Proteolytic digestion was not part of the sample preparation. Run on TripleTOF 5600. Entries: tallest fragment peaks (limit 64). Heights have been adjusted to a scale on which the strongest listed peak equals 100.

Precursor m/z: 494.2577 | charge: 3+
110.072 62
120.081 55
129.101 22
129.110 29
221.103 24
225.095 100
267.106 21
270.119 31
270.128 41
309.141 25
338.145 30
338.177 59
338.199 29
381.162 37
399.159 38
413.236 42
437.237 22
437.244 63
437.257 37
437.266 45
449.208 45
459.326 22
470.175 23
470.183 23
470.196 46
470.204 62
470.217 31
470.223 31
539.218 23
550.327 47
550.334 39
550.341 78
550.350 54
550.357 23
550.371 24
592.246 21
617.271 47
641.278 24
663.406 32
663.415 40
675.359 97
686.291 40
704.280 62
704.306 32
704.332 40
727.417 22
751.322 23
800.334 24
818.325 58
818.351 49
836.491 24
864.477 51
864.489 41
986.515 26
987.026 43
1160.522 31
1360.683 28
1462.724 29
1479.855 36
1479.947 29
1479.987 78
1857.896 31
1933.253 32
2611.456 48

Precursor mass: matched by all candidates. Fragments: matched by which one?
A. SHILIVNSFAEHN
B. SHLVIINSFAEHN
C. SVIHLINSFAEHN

B: SHLVIINSFAEHN. Series b and y, matched ions: 11 for A, 13 for B and 11 for C.

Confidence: 0.99
Peak labels:
110.07 → H immonium
120.08 → F immonium
225.10 → b2
270.12 → y2
309.14 → y5 2+
338.15 → int(AEH)
338.18 → b3
399.16 → y3
437.26 → b4
470.20 → y4
550.33 → b5
617.27 → y5
663.42 → b6
686.29 → y6-H2O
704.31 → y6
800.33 → y7-H2O
818.35 → y7
836.49 → a8
864.49 → b8